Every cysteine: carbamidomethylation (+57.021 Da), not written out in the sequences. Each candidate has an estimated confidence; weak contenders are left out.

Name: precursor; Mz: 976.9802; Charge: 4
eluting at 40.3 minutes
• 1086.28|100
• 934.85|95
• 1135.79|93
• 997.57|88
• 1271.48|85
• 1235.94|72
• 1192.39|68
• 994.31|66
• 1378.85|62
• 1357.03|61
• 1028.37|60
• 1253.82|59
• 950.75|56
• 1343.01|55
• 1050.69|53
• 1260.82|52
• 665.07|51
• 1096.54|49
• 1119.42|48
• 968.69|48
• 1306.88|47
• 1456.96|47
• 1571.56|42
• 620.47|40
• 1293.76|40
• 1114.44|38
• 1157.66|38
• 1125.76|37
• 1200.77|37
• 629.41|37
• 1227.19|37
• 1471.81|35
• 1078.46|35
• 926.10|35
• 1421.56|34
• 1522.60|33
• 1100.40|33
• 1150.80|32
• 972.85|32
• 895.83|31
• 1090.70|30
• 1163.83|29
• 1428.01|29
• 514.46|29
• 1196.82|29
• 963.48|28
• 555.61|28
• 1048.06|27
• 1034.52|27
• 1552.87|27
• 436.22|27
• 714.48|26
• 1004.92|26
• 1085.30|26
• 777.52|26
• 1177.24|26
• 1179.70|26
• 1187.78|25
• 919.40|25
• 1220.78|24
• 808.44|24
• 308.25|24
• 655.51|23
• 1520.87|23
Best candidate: GIHQLSQEASVAYEEAHDTVADFIGASGREEIVFTK, very strong, 99%
PTMs: none
Formula: C171H262N46O59
Theoretical neutral mass: 3903.8915 Da
Error: +0.0 ppm
Matched intensity: 31%
Cleavages seen: 18 of 35
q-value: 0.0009
Stretches of unproven order: G1-H3, L5-S6, A9-S10, Y13-E14, E15-A16, D18-A21, F23-I24, G25-S27, G28-R29, I32-T35
Labelled peaks: 308.25 (b3), 436.22 (b4), 777.52 (y14^2), 919.40 (y25^3), 926.10 (b17^2), 972.85 (precursor-18^4), 1004.92 (y28^3), 1028.37 (y19^2), 1048.06 (y29^3), 1078.46 (y9), 1090.70 (y30^3), 1096.54 (y20^2), 1100.40 (b31^3), 1119.42 (b21^2), 1187.78 (y22-18^2), 1196.82 (y22^2), 1253.82 (b35^3), 1293.76 (y12), 1306.88 (b24^2), 1343.01 (y24^2), 1428.01 (y26^2), 1520.87 (b29^2), 1571.56 (y29^2)

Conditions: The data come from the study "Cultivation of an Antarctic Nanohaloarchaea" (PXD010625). Sample conditions: run type: fraction series; organism: Candidatus Nanohaloarchaeum antarcticus with Halorubrum lacusprofundi (enrichment co-culture); material: cells (whole cell protein extract); extract: SDS-PAGE gel slice, in-gel trypsin digest; fraction: gel slice below 52 kDa. Cleaved with trypsin. Source instrument: Orbitrap Fusion Lumos. Fragment m/z values are accurate only to about 0.5.